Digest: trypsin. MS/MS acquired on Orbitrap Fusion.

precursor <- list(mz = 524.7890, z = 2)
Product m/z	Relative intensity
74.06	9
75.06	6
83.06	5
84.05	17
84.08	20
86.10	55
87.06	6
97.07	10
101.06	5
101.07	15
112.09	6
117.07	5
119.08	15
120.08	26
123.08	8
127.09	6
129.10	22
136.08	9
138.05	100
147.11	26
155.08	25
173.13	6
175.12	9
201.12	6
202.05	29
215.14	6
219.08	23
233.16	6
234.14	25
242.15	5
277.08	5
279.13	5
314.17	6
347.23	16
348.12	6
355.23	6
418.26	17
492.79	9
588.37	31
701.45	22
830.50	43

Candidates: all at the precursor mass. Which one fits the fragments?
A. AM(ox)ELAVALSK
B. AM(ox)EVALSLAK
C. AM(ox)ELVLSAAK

Option A, AM(ox)ELAVALSK. Tally of matched b and y ions: 9 for A, 6 for B and 6 for C.

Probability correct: 99%
Identified fragments:
ion	m/z
y1	147.11
y2	234.14
y3	347.23
y4	418.26
y6	588.37
y7	701.45
y8	830.50
b2	219.08
b3	348.12
y1-H2O	129.10
b2-CH4SO	155.08
precursor-CH4SO++	492.79
int(AVA)	242.15
int(ELA)	314.17
int(LAVA)	355.23
imm. E-H2O	84.05
imm. K-NH3	84.08
imm. L/I	86.10